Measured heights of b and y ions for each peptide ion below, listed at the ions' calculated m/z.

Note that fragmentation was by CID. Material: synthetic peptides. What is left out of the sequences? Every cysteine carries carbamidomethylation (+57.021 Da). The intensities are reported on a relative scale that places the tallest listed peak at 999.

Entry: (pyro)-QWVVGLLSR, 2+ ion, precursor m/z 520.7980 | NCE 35
  175.119 <30> [y1]
  244.663 <20> [y4++]
  262.151 <350> [y2]
  298.119 <20> [b2]
  322.708 <10> [y6++]
  372.242 <60> [y7++]
  375.235 <999> [y3]
  397.187 <200> [b3]
  465.282 <50> [y8++]
  488.319 <70> [y4]
  496.255 <569> [b4]
  545.341 <849> [y5]
  553.277 <160> [b5]
  644.409 <260> [y6]
  666.361 <939> [b6]
  743.477 <30> [y7]
  779.445 <420> [b7]
  866.477 <70> [b8]

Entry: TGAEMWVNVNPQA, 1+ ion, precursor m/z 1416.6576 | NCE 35
  490.197 <20> [b5]
  642.321 <133> [y6]
  676.276 <10> [b6]
  741.389 <102> [y7]
  775.344 <173> [b7]
  889.387 <133> [b8]
  927.468 <71> [y8]
  988.456 <999> [b9]
  1058.509 <71> [y9]
  1102.499 <938> [b10]
  1199.551 <41> [b11]
  1258.589 <31> [y11]
  1327.610 <275> [b12]

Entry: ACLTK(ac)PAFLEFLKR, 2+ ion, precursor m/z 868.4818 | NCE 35
  303.214 <10> [y2]
  345.159 <30> [b3]
  416.298 <30> [y3]
  446.207 <20> [b4]
  560.829 <30> [y9++]
  563.366 <40> [y4]
  616.312 <60> [b5]
  645.882 <50> [y10++]
  692.409 <30> [y5]
  696.406 <60> [y11++]
  713.365 <10> [b6]
  717.378 <10> [b12++]
  752.948 <110> [y12++]
  784.402 <10> [b7]
  805.493 <80> [y6]
  832.963 <50> [y13++]
  931.471 <10> [b8]
  952.561 <40> [y7]
  1023.599 <30> [y8]
  1120.651 <999> [y9]
  1173.597 <20> [b10]
  1290.757 <90> [y10]
  1391.805 <60> [y11]
  1504.889 <20> [y12]
  1561.845 <30> [b13]

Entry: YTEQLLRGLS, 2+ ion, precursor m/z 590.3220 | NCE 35
  265.118 <30> [b2]
  276.155 <30> [y3]
  329.716 <140> [y6++]
  394.161 <20> [b3]
  432.257 <160> [y4]
  452.748 <80> [b7++]
  458.267 <50> [y8++]
  481.259 <200> [b8++]
  508.790 <120> [y9++]
  522.219 <90> [b4]
  537.801 <999> [b9++]
  545.341 <220> [y5]
  635.304 <70> [b5]
  658.425 <70> [y6]
  748.388 <110> [b6]
  786.483 <60> [y7]
  904.489 <220> [b7]
  915.526 <90> [y8]
  961.510 <130> [b8]
  1016.573 <20> [y9]
  1074.594 <30> [b9]

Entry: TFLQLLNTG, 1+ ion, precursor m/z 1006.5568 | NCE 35
  362.207 <20> [b3]
  490.266 <30> [b4]
  517.298 <40> [y5]
  603.350 <250> [b5]
  645.357 <50> [y6]
  716.434 <669> [b6]
  758.441 <90> [y7]
  830.477 <310> [b7]
  931.525 <999> [b8]

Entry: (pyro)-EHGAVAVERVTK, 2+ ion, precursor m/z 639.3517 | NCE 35
  248.160 <60> [y2]
  249.098 <190> [b2]
  306.120 <260> [b3]
  323.669 <20> [b7++]
  347.229 <20> [y3]
  377.157 <619> [b4]
  466.241 <140> [b9++]
  476.225 <569> [b5]
  486.795 <40> [y9++]
  503.330 <230> [y4]
  515.775 <200> [b10++]
  547.262 <410> [b6]
  566.299 <170> [b11++]
  583.836 <20> [y11++]
  632.373 <230> [y5]
  646.331 <50> [b7]
  731.441 <420> [y6]
  775.373 <140> [b8]
  802.478 <999> [y7]
  901.547 <320> [y8]
  931.474 <70> [b9]
  972.584 <80> [y9]
  1029.605 <140> [y10]
  1030.543 <260> [b10]
  1131.591 <140> [b11]

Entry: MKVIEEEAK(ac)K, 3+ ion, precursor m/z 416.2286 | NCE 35
  147.113 <50> [y1]
  194.631 <20> [y3++]
  259.153 <50> [y4++]
  260.143 <80> [b2]
  301.173 <130> [b5++]
  317.218 <130> [y2]
  323.674 <50> [y5++]
  359.211 <40> [b3]
  365.694 <200> [b6++]
  388.255 <679> [y3]
  430.215 <70> [b7++]
  444.737 <50> [y7++]
  465.734 <20> [b8++]
  472.295 <150> [b4]
  494.271 <140> [y8++]
  517.298 <440> [y4]
  550.786 <30> [b9++]
  558.319 <999> [y9++]
  601.338 <160> [b5]
  646.341 <280> [y5]
  730.380 <80> [b6]
  775.383 <50> [y6]